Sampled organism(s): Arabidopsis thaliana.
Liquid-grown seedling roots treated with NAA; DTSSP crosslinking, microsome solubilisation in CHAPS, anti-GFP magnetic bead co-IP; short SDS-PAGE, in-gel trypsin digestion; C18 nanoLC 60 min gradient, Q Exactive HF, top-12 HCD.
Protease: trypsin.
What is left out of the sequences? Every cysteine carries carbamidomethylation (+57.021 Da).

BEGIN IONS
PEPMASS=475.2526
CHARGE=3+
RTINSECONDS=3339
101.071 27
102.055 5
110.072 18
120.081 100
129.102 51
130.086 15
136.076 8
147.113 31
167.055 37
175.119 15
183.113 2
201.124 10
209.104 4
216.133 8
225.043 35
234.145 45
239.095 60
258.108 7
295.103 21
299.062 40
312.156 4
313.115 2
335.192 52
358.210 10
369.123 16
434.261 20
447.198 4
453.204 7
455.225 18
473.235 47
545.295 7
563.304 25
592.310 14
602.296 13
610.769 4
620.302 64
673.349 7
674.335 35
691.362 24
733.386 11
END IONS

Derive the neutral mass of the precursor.
A neutral mass of 1422.736 Da follows from (m/z − 1.00728) × 3.

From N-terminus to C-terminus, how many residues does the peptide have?
Its length is 13 residues.

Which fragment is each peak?
147.11 y1 +K, 234.15 y2 +S, 335.19 y3 +T, 434.26 y4 +V, 563.30 y5 +E, 691.36 y6 +Q, 358.21 b4, 473.24 b5 +D, 620.30 b6 +F, 733.39 b7 +L, 129.10 y1-H2O, 130.09 y1-NH3, 216.13 y2-H2O, 545.30 y5-H2O, 673.35 y6-H2O, 674.34 y6-NH3, 455.23 b5-H2O, 602.30 b6-H2O, 592.31 a6, 183.11 internal-VT-H2O, 201.12 internal-VT, 258.11 internal-QE, 101.07 Q immonium, 102.06 E immonium, 120.08 F immonium

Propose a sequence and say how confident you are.
KGTADFLQEVTSK
Est. probability: 99%

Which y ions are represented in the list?
y1, y2, y3, y4, y5 and y6.